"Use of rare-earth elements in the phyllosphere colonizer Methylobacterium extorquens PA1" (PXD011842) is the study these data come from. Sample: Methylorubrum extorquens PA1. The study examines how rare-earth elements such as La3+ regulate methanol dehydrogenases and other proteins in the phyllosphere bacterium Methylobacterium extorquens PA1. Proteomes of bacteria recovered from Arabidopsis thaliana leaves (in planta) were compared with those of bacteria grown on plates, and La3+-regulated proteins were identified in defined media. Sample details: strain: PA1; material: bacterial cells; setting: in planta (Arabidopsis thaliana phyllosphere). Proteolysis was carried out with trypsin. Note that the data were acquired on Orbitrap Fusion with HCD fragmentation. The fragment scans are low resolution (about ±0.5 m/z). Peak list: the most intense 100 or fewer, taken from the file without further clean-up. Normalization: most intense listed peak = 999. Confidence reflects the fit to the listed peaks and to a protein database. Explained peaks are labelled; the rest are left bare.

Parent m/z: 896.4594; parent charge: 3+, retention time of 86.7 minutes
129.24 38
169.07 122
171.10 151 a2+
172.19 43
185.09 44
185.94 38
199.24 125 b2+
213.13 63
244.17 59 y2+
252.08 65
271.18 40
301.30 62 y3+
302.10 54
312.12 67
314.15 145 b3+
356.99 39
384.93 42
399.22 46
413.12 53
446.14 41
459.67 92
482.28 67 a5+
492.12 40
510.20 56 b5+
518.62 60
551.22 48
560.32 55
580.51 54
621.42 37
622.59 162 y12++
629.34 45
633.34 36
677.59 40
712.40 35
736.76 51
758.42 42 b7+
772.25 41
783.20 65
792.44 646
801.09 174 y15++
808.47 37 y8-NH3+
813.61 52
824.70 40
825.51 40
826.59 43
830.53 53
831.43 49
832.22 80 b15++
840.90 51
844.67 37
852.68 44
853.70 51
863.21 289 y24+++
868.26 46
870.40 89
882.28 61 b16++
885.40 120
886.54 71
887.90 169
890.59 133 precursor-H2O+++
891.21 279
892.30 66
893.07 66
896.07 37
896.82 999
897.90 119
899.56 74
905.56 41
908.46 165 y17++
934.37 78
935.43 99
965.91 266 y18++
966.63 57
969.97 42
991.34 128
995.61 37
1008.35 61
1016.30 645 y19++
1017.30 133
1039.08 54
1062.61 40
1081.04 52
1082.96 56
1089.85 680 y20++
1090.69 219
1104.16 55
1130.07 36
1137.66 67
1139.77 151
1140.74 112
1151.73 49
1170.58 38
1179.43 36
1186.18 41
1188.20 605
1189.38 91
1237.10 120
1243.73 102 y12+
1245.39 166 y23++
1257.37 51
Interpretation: TPDPVFTDTLELDMSTVRPSLAGPK
Reliability: secure
Modified residues: none
Elemental formula: C118H191N29O40S
Monoisotopic mass: 2686.3524 Da
Intensity explained: 33%